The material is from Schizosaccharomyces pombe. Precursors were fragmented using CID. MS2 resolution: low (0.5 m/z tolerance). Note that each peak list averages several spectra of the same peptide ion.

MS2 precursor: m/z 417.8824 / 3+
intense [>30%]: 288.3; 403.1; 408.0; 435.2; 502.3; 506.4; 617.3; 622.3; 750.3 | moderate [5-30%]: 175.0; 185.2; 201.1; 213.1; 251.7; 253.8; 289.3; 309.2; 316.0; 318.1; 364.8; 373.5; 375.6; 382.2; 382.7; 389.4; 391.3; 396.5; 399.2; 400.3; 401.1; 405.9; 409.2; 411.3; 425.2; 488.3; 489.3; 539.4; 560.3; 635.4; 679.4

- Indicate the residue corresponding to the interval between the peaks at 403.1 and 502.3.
  The gap amounts to 99.2; the matching residue is valine (V) at residue mass 99.1.

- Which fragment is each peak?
  175.0 (y1), 288.3 (y2), 403.1 (y3), 502.3 (y4), 251.7 (y4++), 617.3 (y5), 435.2 (b4), 506.4 (b5), 253.8 (b5++), 635.4 (b6), 750.3 (b7), 375.6 (b7++), 425.2 (b8++), 539.4 (b10++), 309.2 (y5++ or b6-H2O++), 318.1 (b6++ or b3-H2O)

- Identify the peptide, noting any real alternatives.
  HTPVAEDVDLR, very high, 99%